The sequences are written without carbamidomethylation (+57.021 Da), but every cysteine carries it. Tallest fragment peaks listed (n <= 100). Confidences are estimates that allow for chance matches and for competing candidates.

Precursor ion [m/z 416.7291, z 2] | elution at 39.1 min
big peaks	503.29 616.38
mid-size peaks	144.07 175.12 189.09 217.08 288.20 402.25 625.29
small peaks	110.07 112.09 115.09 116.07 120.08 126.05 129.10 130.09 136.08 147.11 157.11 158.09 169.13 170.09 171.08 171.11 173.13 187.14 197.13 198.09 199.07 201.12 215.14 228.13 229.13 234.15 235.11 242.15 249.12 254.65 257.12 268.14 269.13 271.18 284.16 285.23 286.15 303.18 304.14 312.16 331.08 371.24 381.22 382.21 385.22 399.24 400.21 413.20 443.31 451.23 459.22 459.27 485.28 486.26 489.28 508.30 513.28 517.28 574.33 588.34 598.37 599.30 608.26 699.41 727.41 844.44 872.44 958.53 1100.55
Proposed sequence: DTITVQR
Certainty: secure, 99%
Chemical formula: C34H61N11O13
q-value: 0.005
Order not fixed by the main ion series: D1-T2
Fragment matches: 175.12: y1; 303.18: y2; 402.25: y3; 503.29: y4; 616.38: y5; 217.08: b2; 157.11: y1-H2O; 158.09: y1-NH3; 286.15: y2-NH3; 385.22: y3-NH3; 485.28: y4-H2O; 486.26: y4-NH3; 598.37: y5-H2O; 699.41: y6-H2O; 199.07: b2-H2O; 312.16: b3-H2O; 413.20: b4-H2O; 189.09: a2; 173.13: internal TV-CO; 187.14: internal TI-CO; 197.13: internal TI-H2O; 201.12: internal TV; 215.14: internal TI; 228.13: internal VQ; 112.09: Imm-R-NH3

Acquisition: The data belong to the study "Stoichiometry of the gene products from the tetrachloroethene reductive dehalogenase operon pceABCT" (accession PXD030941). The digest was prepared with trypsin. What were the spectra measured on? Orbitrap Exploris 480.